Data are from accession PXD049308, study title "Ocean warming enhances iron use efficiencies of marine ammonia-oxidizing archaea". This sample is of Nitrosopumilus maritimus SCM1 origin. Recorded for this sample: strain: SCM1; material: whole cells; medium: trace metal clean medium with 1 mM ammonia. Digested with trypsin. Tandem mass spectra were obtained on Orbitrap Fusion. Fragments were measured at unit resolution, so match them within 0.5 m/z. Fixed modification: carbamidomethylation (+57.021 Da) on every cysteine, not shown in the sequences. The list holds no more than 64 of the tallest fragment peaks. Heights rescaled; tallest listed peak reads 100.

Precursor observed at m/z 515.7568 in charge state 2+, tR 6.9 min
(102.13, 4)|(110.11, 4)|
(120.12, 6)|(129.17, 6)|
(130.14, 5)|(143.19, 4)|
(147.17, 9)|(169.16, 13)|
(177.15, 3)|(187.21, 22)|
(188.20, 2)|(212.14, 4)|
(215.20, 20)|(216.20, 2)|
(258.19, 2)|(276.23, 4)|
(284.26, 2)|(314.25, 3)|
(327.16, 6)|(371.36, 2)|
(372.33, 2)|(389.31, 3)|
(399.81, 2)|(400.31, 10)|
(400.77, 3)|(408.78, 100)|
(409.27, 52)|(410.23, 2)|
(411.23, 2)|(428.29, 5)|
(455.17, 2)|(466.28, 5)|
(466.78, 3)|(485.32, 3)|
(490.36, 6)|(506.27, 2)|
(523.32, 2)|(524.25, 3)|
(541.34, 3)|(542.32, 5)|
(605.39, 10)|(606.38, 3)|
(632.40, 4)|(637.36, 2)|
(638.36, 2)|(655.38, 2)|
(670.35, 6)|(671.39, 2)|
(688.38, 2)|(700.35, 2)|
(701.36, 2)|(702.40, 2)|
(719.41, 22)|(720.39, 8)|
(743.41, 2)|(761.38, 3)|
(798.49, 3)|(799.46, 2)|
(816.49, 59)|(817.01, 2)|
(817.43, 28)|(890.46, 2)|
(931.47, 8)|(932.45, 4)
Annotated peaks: y1-H2O = 129.17; y1 = 147.17; a2 = 187.21; b2 = 215.20; y2-H2O = 258.19; y2 = 276.23; a3 = 284.26; y3 = 389.31; y7++ = 408.78; y8++ = 466.28; y4 = 490.36; b5-H2O = 523.32; b5-NH3 = 524.25; b5 = 541.34; y5 = 605.39; y5 M+1 = 606.38; y6-NH3 = 702.40; y6 = 719.41; y6 M+1 = 720.39; y7-H2O = 798.49; y7 = 816.49; y8 = 931.47; y8 M+1 = 932.45
Leading candidate: VDPNDTLEK
Confidence: 0.99
Molecular formula: C43H71N11O18
Precursor mass error: +1.2 ppm
Share of listed intensity explained: 59%
Bonds covered: 8 of 8
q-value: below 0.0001
From protein: Formyl transferase domain protein (Nmar_0223, A9A2Z1)
Location: 244-252
Taxon: Nitrosopumilus maritimus